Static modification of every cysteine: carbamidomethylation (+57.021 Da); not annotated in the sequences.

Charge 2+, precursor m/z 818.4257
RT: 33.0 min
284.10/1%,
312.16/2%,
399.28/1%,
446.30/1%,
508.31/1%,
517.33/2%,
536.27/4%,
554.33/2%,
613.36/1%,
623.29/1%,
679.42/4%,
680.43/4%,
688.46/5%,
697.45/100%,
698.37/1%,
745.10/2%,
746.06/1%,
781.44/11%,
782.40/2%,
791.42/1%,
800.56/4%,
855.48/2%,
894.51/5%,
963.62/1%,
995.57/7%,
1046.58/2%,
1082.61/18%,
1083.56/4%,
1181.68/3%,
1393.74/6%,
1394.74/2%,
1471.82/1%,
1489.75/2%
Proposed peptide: EIPDVSTLTYAEAVK - very strong
Modified residues: none
Precursor error: -2.1 ppm
Intensity explained: 88%
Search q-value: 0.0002
Organism: Mycobacterium tuberculosis
Observed mass: 1634.837 Da
Order not fixed by the main ion series: E1-I2, P3-D4, E12-K15
Annotation: 446.30 [y4] | 517.33 [y5 +A] | 680.43 [y6 +Y] | 781.44 [y7 +T] | 894.51 [y8 +L] | 995.57 [y9 +T] | 1082.61 [y10 +S] | 1181.68 [y11 +V] | 1393.74 [y13 +PD] | 697.45 [y13^2] | 554.33 [b5] | 855.48 [b8 +STL] | 688.46 [y13-18^2] | 745.10 [y14-18^2] | 536.27 [b5-18] | 623.29 [b6-18] | 782.40 [y7 13C] | 1083.56 [y10 13C] | 1394.74 [y13 13C]

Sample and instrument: The sample analysed here came from Mycobacterium tuberculosis variant bovis BCG. Sample details: strain: BCG; material: membrane vesicles; extract: SDS-PAGE in-gel tryptic digest. Protease used: trypsin. The mass spectrometer used for acquisition was LTQ Orbitrap Velos Pro. Fragment masses are of low resolution, good to about 0.5 m/z.